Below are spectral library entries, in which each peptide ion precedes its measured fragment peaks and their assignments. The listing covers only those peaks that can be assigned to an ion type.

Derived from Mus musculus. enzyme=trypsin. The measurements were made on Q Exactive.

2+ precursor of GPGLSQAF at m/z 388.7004
155.082 16 b2
166.086 100 y1
212.103 20 b3
297.192 27 a4
325.186 15 b4
Probability correct: 98%

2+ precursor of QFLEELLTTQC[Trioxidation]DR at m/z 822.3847
158.092 2 y1-NH3
175.119 96 y1
215.138 3 internal LT
231.098 2 internal EE-CO
241.081 11 internal EE-H2O
243.134 41 internal LE
259.092 45 internal EE
290.145 100 y2
354.165 9 internal LEE-H2O
372.175 29 internal LEE
372.192 32 b3-NH3
423.129 3 y3-H2O
441.139 77 y3
485.260 3 internal LEEL
501.234 43 b4-NH3
551.188 15 y4-H2O
552.171 24 y4-NH3
569.195 2 y4
630.276 46 b5-NH3
670.246 19 y5
743.362 11 b6-NH3
771.294 33 y6
884.376 18 y7
997.463 3 y8
Probability correct: 90%